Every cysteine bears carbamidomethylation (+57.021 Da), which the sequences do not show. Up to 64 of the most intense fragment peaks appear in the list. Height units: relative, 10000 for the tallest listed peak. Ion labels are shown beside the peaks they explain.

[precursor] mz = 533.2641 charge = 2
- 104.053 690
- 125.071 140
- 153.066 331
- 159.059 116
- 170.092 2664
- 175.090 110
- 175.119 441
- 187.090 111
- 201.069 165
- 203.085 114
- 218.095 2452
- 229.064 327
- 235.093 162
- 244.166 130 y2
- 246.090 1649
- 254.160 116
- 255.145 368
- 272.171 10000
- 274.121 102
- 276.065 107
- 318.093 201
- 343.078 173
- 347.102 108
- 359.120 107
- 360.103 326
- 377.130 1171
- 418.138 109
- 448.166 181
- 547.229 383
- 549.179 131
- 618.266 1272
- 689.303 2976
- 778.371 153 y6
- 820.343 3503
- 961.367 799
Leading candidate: SSLNEYQPK - fairly confident, 90%
Mods: none; Elemental formula: C46H72N12O17; Calculated monoisotopic mass: 1064.5138 Da; Share of listed intensity explained: 1%; Backbone bonds with an ion: 2 of 8; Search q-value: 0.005; Stretches of unproven order: S1-L3, N4-Q7, P8-K9

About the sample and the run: Experimental condition: material: cells. Protease: trypsin. Recorded on Orbitrap Fusion Lumos.